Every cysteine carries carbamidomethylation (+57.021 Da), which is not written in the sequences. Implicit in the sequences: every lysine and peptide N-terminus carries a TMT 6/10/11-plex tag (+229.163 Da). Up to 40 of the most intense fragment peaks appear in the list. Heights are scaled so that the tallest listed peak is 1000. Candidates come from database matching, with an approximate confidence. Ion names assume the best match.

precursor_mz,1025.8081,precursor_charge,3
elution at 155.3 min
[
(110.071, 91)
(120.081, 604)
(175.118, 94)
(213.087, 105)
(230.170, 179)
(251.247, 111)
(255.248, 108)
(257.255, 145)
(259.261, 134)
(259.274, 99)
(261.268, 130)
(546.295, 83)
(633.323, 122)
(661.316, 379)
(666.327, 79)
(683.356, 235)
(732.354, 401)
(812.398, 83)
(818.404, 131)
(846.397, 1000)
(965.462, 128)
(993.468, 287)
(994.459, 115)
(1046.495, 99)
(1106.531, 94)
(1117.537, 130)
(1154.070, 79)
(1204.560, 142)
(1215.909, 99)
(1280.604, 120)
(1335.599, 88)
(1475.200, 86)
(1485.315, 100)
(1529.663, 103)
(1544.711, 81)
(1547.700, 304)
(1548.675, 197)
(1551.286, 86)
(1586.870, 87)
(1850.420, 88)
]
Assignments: 175.118 y1 +R, 546.295 y5, 683.356 y6 +H, 812.398 y7 +E, 1046.495 y9 +SF, 1117.537 y10 +A, 1204.560 y11 +S, 1335.599 y12 +M, 1547.700 y14 +PD, 661.316 b4, 732.354 b5 +A, 846.397 b6 +N, 993.468 b7 +F, 1106.531 b8 +I, 1280.604 b10 +SS, 666.327 y6-NH3, 1529.663 y14-H2O, 633.323 a4, 818.404 a6, 965.462 a7, 213.087 int PD, 110.071 H immonium, 120.081 F immonium, 230.170 intact tag
Plausible peptides:
1. MNGEANFISSFTPDMSASFEHSGNLR - 99%
Mods: only the fixed ones
Elemental formula: C129[13C]4H200N35[15N]O44S2
Explained intensity: 74%
Bonds covered: 15 of 25
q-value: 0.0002
Protein match: Vitellinogen open beta-sheet domain-containing protein (MGAL_10B011716, A0A8B6HL13)
Location: 1803-1828
Species: Mytilus galloprovincialis
Neutral mass: 3074.402 Da
Stretches of unproven order: M1-E4, F11-T12, P13-D14, S18-F19, S22-L25

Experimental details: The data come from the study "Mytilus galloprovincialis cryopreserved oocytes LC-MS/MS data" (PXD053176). Sample from Mytilus galloprovincialis. The sample: material: oocytes; multiplexed conditions: seawater control, DMSO 1.5 M, ethylene glycol 1.5 M, each cryoprotectant with flash freezing or monitored slow freezing; fraction: 7. Peptides were generated by digestion with trypsin. Source instrument: LTQ Orbitrap Elite.